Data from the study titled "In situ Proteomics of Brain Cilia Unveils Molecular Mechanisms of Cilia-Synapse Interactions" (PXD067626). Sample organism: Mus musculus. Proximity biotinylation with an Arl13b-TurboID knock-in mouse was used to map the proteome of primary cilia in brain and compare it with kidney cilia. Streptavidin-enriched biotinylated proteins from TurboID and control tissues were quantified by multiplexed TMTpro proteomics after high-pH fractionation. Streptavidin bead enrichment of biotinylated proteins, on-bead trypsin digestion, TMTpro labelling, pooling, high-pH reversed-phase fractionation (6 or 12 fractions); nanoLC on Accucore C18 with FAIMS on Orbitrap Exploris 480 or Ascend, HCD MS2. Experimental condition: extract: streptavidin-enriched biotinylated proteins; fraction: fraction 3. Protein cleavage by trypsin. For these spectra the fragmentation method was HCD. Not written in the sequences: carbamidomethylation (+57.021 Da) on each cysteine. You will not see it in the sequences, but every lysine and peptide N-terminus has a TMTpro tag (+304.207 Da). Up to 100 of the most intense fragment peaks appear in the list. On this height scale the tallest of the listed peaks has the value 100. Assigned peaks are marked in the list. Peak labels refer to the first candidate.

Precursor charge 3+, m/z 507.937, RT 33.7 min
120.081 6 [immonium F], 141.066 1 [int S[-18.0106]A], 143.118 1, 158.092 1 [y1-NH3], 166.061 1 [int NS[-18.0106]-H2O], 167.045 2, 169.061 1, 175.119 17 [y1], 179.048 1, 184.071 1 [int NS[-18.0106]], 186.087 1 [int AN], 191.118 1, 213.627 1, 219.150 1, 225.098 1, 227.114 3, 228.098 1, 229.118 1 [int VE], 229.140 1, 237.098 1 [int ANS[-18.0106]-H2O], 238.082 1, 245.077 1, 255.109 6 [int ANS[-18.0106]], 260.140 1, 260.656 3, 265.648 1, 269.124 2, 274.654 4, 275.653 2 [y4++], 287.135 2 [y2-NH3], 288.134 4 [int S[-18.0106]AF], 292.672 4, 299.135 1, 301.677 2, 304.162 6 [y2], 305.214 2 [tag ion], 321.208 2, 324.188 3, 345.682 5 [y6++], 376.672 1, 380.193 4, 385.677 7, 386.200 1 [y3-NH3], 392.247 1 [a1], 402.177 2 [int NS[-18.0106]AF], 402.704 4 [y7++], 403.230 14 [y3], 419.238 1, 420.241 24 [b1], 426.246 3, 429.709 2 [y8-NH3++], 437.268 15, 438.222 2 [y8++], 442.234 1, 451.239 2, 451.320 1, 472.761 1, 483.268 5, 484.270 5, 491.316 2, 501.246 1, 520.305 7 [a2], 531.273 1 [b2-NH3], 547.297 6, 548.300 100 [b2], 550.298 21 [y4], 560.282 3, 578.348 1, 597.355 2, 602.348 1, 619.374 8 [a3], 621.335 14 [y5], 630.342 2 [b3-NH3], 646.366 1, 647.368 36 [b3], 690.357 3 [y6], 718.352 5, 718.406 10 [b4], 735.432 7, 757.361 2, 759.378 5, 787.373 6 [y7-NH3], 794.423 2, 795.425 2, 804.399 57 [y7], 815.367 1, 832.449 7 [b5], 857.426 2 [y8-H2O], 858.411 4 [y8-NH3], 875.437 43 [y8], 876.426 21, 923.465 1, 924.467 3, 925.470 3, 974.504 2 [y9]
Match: DQVANS[-18.0106]AFVER [fairly high, 90%]
Modifications: dehydration on S6; Formula: C60[13C]7H105N17[15N]2O21; Calculated monoisotopic mass: 1520.7908 Da; Intensity explained: 73%; Bond coverage: 10 of 10; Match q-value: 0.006; Protein match: Heat shock protein HSP 90-alpha (Hsp90aa1, P07901); Residues: 501-511; Taxon: Mus musculus; Precursor neutral mass: 1520.789 Da; Residues the ladder does not order: none